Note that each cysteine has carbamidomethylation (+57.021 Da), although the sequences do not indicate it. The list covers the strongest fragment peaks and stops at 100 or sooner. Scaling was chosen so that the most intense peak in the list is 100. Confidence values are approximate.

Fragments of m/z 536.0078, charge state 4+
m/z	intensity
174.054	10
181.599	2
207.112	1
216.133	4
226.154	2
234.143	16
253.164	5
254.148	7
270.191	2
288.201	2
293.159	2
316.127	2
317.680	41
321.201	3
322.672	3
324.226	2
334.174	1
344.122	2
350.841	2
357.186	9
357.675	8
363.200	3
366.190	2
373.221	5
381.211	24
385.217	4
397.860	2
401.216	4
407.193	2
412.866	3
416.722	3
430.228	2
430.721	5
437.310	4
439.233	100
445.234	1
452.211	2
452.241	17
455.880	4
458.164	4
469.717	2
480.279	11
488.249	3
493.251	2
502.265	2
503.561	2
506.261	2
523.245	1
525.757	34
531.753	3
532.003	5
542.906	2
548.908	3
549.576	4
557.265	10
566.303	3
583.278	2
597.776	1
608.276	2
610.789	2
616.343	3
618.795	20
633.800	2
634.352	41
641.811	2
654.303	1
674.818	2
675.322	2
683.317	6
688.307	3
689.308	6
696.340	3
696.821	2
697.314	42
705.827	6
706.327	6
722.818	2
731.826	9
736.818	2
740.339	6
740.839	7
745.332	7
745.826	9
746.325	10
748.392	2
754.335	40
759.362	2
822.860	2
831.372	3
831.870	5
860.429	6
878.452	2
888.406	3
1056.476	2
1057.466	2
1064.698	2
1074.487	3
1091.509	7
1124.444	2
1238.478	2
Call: LRDGDRFW(+31.99)WENPGVFSK, probability 45%; LRDGDRFWW(+31.99)ENPGVFSK, probability 40%
Species: Mus musculus
Observed mass: 2140.002 Da
Peak identities under the best match: 234.143: y2 | 381.211: y3 | 480.279: y4 | 634.352: y6 | 317.680: y6(2+) | 748.392: y7 | 270.191: b2 | 385.217: b3 | 557.265: b5 | 357.186: b6(2+) | 860.429: b7 | 430.721: b7(2+) | 697.314: b10(2+) | 754.335: b11(2+) | 831.372: b13(2+) | 216.133: y2-18 | 363.200: y3-18 | 616.343: y6-18 | 366.190: y7-17(2+) | 705.827: y11-18(2+) | 253.164: b2-17 | 696.340: b6-17 | 688.307: b10-18(2+) | 745.332: b11-18(2+) | 745.826: b11-17(2+) | 822.860: b13-17(2+) | 531.753: prec-17(4+) | 254.148: internal PGV | 316.127: internal WE | 334.174: internal VFS | 401.216: internal PGVF | 488.249: internal PGVFS | 532.003: prec-17(4+) isotope | 706.327: y11-18(2+) isotope | 746.325: b11-17(2+) isotope | 831.870: b13(2+) isotope

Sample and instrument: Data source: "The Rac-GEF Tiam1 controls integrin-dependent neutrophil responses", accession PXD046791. The sample originates from Mus musculus. Sample conditions: material: neutrophils; treatment: fMLP; bait GST-Rac1-G15A; extract: GST-Rac1-G15A pull-down, high-pH reversed-phase fractions. Digestion was done with trypsin. The fragmentation method was HCD, and the measurements were made on Orbitrap Fusion Lumos.